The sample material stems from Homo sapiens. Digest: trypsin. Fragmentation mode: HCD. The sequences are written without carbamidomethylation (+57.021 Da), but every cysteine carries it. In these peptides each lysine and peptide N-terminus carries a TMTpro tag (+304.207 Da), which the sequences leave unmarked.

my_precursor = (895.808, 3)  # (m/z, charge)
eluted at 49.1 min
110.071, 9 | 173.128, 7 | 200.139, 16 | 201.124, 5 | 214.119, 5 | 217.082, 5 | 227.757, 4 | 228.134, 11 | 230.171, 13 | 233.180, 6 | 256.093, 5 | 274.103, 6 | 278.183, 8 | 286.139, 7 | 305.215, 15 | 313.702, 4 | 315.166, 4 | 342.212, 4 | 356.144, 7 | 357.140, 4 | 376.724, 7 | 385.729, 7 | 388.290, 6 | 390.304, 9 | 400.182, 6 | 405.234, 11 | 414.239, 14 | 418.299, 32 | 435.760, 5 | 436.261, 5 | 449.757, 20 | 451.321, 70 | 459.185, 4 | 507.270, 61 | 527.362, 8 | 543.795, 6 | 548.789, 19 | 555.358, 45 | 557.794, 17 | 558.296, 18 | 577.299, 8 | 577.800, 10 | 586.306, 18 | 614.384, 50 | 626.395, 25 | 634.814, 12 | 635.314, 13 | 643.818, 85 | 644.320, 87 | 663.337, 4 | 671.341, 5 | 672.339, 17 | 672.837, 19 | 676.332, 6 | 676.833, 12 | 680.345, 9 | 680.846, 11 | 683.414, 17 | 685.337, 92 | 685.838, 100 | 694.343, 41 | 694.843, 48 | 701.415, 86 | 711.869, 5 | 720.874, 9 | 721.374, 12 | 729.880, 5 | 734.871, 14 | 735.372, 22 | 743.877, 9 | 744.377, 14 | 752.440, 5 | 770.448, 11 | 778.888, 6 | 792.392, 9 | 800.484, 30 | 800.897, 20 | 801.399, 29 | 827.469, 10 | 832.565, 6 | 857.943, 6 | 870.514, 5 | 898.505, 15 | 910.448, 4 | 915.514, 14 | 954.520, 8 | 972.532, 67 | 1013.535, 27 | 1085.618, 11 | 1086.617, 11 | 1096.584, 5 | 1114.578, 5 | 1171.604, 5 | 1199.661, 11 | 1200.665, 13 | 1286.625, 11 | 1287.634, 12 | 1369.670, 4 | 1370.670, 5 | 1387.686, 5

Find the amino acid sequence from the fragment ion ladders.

Precursor record: m/z 895.808 | charge 3+ | neutral mass 2684.402 Da.

y ions, from the C-terminus, starting at water plus a proton (19.018):
y1 451.321: +432.303 = K(+304.21)
y2 614.384: +163.063 = Y
y3 701.415: +87.031 = S
y4 800.484: +99.069 = V
y5 915.514: +115.030 = D
y6 972.532: +57.018 = G
y7 1085.618: +113.086 = L/I
y8 1199.661: +114.043 = N
Step from the last y ion to MH+: 1485.75 = an unread stretch

b series, reading in from the N-terminus, initial value a proton (1.007):
b1 418.299: +417.292 = L/I with the terminal +304.21
b2 555.358: +137.059 = H
b3 626.395: +71.037 = A
b4 683.414: +57.019 = G
b5 770.448: +87.034 = S
b6 827.469: +57.021 = G
b7 898.505: +71.036 = A
b8 1013.535: +115.030 = D
b9 1114.578: +101.043 = T
b10 1171.604: +57.026 = G
b11 1286.625: +115.021 = D
b12 1387.686: +101.061 = T

The complement of y 1199.661 lies 99.07 from b 1387.686: V

The peptide that matches is LHAGSGADTGDTVNIGDVSYK, with a calculated mass of 2684.390 Da. The masses do not tell L from I, so that choice is not read from the ladders.

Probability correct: 99%
Annotated peaks: 451.321 -> y1, 614.384 -> y2, 701.415 -> y3, 800.484 -> y4, 915.514 -> y5, 972.532 -> y6, 1085.618 -> y7, 1199.661 -> y8, 418.299 -> b1, 555.358 -> b2, 278.183 -> b2++, 626.395 -> b3, 313.702 -> b3++, 683.414 -> b4, 342.212 -> b4++, 770.448 -> b5, 385.729 -> b5++, 827.469 -> b6, 414.239 -> b6++, 898.505 -> b7, 449.757 -> b7++, 1013.535 -> b8, 507.270 -> b8++, 1114.578 -> b9, 557.794 -> b9++, 1171.604 -> b10, 586.306 -> b10++, 1286.625 -> b11, 643.818 -> b11++, 1387.686 -> b12, 694.343 -> b12++, 743.877 -> b13++, 800.897 -> b14++, 954.520 -> y6-H2O, 752.440 -> b5-H2O, 376.724 -> b5-H2O++, 405.234 -> b6-H2O++, 548.789 -> b9-H2O++, 577.299 -> b10-H2O++, 634.814 -> b11-H2O++, 1369.670 -> b12-H2O, 685.337 -> b12-H2O++, 734.871 -> b13-H2O++, 792.392 -> b14-NH3++, 390.304 -> a1, 527.362 -> a2, 870.514 -> a7, 173.128 -> internal-TV-CO, 200.139 -> internal-NI-CO, 201.124 -> internal-TV, 214.119 -> internal-VN, 217.082 -> internal-DT, 228.134 -> internal-NI, 256.093 -> internal-DTG-H2O, 274.103 -> internal-DTG, 286.139 -> internal-IGD, 315.166 -> internal-TVN, 400.182 -> internal-NIGD, 110.071 -> imm(H), 305.215 -> tag ion, 558.296 -> b9++ 13C, 577.800 -> b10-H2O++ 13C, 635.314 -> b11-H2O++ 13C, 644.320 -> b11++ 13C, 685.838 -> b12-H2O++ 13C, 694.843 -> b12++ 13C, 735.372 -> b13-H2O++ 13C, 744.377 -> b13++ 13C, 801.399 -> b14++ 13C, 1086.617 -> y7 13C, 1200.665 -> y8 13C, 1287.634 -> b11 13C, 1370.670 -> b12-H2O 13C